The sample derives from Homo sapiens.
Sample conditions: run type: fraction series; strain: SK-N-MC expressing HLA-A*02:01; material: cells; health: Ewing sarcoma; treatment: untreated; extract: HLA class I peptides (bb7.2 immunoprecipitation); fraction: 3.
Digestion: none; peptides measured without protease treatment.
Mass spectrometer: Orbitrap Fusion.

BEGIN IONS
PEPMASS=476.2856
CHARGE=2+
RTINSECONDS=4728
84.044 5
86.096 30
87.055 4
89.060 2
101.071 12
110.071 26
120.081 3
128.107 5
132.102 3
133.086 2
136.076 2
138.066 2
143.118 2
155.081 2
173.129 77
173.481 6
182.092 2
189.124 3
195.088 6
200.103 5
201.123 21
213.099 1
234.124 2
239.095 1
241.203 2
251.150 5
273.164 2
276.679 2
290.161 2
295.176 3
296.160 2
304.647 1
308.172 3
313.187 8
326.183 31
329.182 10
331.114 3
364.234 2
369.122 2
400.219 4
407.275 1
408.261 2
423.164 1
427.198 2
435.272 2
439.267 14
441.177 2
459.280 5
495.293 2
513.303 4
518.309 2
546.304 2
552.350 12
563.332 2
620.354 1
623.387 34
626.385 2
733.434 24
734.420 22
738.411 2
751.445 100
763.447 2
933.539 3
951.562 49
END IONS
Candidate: SIQALIHGL (very strong)
Modifications: none; Mass error: +1.8 ppm; Cleavages seen: 7 of 8; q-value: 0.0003; Protein's organism: Homo sapiens; Observed mass: 950.557 Da
Peak identities: y1 at 132.10 | y2 at 189.12 | y3 at 326.18 | y4 at 439.27 | y5 at 552.35 | y5²⁺ at 276.68 | y6 at 623.39 | y7 at 751.45 | b2 at 201.12 | b3 at 329.18 | b4 at 400.22 | b5 at 513.30 | b6 at 626.39 | b7 at 763.45 | y3-H2O at 308.17 | y7-NH3 at 734.42 | b5-H2O at 495.29 | a2 at 173.13 | parent at 951.56 | HG internal at 195.09 | QA internal at 200.10 | IH internal at 251.15 | IQA internal at 313.19 | LIH internal at 364.23 | ALIH internal at 435.27 | imm. Q-NH3 at 84.04 | imm. L/I at 86.10 | imm. Q at 101.07 | imm. H at 110.07